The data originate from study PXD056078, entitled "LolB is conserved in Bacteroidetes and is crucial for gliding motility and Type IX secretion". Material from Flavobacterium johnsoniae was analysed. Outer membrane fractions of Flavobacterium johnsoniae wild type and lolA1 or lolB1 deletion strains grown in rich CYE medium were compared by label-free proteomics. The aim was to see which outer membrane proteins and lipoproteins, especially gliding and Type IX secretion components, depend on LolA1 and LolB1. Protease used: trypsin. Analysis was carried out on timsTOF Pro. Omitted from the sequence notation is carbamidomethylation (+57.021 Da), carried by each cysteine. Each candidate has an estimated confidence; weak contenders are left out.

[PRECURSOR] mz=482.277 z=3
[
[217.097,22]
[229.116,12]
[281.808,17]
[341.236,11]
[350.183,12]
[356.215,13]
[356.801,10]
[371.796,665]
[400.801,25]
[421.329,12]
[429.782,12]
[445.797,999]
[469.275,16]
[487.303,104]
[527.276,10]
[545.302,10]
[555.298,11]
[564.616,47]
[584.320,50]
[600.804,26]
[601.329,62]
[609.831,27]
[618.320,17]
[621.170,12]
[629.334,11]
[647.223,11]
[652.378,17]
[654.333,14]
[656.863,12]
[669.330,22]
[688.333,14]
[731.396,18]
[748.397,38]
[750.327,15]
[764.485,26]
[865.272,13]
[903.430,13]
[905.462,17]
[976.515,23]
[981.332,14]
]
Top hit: LLELDLFNPDKK
Reliability: 0.90
Formula: C67H109N15O20 | Theoretical neutral mass: 1443.7973 Da | Matched intensity: 10% | Bonds covered: 6 of 11 | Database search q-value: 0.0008 | Protein: Saccharopine dehydrogenase, NADP-dependent (SAMN05444388_101580, A0A1M5GVA2) | Taxon: Flavobacterium johnsoniae | Precursor neutral mass: 1443.809 Da | Order taken from the database: N8-K12
What each peak is:
y5+	601.329
b5+	584.320
y6+	748.397
y10++	609.831
y8+	976.515
y4-H2O+	469.275
b3+	356.215
y9++	545.302